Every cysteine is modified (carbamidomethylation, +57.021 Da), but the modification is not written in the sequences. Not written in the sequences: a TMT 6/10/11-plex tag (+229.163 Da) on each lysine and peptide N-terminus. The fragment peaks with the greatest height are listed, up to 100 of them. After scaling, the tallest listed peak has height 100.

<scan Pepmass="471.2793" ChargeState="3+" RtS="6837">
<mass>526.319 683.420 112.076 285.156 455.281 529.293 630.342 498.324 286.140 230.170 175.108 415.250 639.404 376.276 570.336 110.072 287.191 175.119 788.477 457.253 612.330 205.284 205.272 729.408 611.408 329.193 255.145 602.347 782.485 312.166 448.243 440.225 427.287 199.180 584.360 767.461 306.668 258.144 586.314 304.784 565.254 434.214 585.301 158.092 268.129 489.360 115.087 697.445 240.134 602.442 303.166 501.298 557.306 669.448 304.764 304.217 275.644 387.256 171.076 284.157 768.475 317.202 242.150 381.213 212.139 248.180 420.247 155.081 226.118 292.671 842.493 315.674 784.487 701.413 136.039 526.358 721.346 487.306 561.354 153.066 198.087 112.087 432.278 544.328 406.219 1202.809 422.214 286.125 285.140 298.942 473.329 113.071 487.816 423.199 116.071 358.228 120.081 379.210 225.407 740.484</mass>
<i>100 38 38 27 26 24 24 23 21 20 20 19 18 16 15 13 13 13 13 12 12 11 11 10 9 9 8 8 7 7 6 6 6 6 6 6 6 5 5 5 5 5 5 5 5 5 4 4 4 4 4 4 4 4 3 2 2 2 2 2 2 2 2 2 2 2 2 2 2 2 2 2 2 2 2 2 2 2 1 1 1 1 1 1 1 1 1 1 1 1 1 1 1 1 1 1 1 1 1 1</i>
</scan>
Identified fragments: 175.12 -> y1, 329.19 -> y3, 457.25 -> y4, 570.34 -> y5, 683.42 -> y6, 782.49 -> y7, 287.19 -> b1, 415.25 -> b2, 529.29 -> b3, 630.34 -> b4, 729.41 -> b5, 842.49 -> b6, 158.09 -> y1-17, 255.15 -> y2-17, 312.17 -> y3-17, 440.23 -> y4-17, 612.33 -> b4-18, 387.26 -> a2, 501.30 -> a3, 602.35 -> a4, 701.41 -> a5, 112.09 -> imm R-17, 230.17 -> intact tag
ID: GQNTVLIQGPR
Conf.: 0.99
Molecular formula: C58[13C]4H107N18[15N]O18 | Backbone bonds with an ion: 9 of 10 | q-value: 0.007 | Residues the ladder does not order: G9-P10

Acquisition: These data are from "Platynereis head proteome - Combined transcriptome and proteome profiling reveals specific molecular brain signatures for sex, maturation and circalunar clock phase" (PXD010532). The material is from Platynereis dumerilii. The digestion used trypsin. Precursors were fragmented using HCD; instrument: Q Exactive.